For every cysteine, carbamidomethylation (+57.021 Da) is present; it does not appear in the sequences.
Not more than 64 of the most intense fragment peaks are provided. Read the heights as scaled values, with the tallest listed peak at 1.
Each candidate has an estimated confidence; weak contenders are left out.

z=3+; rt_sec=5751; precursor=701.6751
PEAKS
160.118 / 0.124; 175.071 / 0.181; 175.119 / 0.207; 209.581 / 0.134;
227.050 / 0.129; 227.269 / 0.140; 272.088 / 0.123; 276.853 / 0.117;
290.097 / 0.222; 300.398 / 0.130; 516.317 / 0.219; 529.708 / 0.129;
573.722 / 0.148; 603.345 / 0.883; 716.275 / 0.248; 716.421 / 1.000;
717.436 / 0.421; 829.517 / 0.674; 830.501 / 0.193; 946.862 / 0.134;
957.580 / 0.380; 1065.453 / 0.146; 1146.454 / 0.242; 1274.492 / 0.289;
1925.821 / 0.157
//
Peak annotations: 175.119 is y1, 516.317 is y4, 603.345 is y5, 716.421 is y6, 829.517 is y7, 957.580 is y8, 175.071 is b2, 290.097 is b3, 1146.454 is b11, 573.722 is b11++, 1274.492 is b12, 272.088 is b3-H2O
Shortlist:
- SSDADFHNNSAQLLSDIIR (confidence 0.90)
Modifications: none | Precursor mass error: +0.3 ppm | Intensity explained: 67% | Bonds covered: 8 of 18 | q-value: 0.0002 | Source protein: Uncharacterized protein (RvY_17190-1, A0A1D1W1A2) | Observed mass: 2102.003 Da | Order taken from the database: A4-A11, D16-I18

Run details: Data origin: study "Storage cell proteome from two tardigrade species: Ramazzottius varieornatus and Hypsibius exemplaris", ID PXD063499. Species in the dataset: Ramazzottius varieornatus and Hypsibius exemplaris. The sample: material: storage cells; treatment: starved 48 h. Proteins were proteolysed with trypsin. Spectra were recorded on Orbitrap Exploris 480 using HCD fragmentation.